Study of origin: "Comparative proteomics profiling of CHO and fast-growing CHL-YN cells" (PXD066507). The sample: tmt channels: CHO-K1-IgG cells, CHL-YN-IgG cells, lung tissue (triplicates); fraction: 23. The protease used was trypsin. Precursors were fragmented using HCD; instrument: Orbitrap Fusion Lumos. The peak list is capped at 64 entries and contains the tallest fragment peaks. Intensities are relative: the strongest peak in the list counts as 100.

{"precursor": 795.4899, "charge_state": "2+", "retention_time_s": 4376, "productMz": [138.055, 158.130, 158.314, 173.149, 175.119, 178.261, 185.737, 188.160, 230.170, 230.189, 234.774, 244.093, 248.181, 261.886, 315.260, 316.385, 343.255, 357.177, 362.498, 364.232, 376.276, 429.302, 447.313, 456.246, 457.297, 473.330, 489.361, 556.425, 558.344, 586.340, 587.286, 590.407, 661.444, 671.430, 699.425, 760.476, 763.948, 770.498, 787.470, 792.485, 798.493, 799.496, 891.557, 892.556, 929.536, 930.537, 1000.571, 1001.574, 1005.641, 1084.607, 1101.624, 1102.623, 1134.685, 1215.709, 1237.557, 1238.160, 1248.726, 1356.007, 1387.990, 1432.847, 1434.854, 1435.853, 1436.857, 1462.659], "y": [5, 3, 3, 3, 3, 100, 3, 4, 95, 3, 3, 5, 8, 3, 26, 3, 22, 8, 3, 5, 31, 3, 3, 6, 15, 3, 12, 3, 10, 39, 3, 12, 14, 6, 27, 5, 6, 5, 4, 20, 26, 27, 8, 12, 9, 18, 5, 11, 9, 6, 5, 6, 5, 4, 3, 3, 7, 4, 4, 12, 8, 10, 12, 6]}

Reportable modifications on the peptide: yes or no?
Reportable modification: yes; a TMT 6/10/11-plex tag on the N-terminus and a TMT 6/10/11-plex tag on K10.

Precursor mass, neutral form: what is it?
Subtract 1.00728 from the m/z and multiply the result by 2: 1588.965 Da.

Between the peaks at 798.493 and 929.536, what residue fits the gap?
Gap: 131.043 | Match: methionine (M) | Residue mass: 131.040

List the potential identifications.
(tmt)-INELVMATLK(tmt)
Estimated confidence: almost certain, 99%
Lower-ranked matches: -

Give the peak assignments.
230.170	whole tag
315.260	a(1)
343.255	b(1)
357.177	int(NEL)
376.276	y(1)
429.302	a(2)
456.246	int(NELV)
457.297	b(2)
489.361	y(2)
558.344	a(3)
586.340	b(3)
590.407	y(3)
661.444	y(4)
671.430	a(4)
699.425	b(4)
770.498	a(5)
792.485	y(5)
798.493	b(5)
891.557	y(6)
929.536	b(6)
1000.571	b(7)
1101.624	b(8)
1102.623	b(8) iso1

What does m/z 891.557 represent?
The ion y(6) gives the peak at m/z 891.557; it corresponds to the last 6 residues (VMATLK), charge 1+.

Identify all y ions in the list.
y1, y2, y3, y4, y5 and y6.